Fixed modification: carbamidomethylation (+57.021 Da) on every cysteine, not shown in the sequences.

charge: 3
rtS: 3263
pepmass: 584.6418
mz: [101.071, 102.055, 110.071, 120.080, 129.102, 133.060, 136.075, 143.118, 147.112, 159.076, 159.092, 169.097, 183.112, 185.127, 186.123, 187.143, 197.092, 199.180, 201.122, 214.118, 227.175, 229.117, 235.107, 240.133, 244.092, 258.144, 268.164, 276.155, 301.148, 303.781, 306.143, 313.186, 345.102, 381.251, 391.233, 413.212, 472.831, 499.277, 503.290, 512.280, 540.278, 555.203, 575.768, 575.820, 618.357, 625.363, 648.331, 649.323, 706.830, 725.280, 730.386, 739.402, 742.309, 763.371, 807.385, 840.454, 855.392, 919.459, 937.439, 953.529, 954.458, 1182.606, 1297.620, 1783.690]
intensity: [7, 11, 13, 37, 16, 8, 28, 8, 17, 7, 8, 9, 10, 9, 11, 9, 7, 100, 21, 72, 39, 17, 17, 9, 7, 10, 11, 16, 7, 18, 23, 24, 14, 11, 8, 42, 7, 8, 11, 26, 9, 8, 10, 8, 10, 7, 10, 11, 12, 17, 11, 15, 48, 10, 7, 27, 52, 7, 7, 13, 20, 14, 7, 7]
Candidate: LILDDGGDLTNIVHEK
Confidence: 99%
Modifications: none; Formula: C76H126N20O27; Theoretical neutral mass: 1750.9101 Da; Matched intensity: 41%; Protein match: Adenosylhomocysteinase (LOC116299112, A0A6P8I4X0); Location: 130-145; Specificity: one end was not made by the enzyme
Identified fragments:
102.055 → E immonium
110.071 → H immonium
129.102 → y1-H2O
147.112 → y1
199.180 → a2
227.175 → b2
258.144 → y2-H2O
276.155 → y2
313.186 → y5²⁺
345.102 → DDGG internal
413.212 → y3
512.280 → y4
625.363 → y5
649.323 → y12²⁺
706.830 → y13²⁺
739.402 → y6
763.371 → y14²⁺
840.454 → y7
953.529 → y8
1182.606 → y11
1297.620 → y12

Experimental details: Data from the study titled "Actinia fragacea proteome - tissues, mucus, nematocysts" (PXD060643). The sample was prepared from Actinia fragacea. Conditions of this sample: extract: SDT buffer protein extract, trypsin digest. The digest was prepared with trypsin. Acquisition details: instrument Q Exactive HF, fragmentation HCD.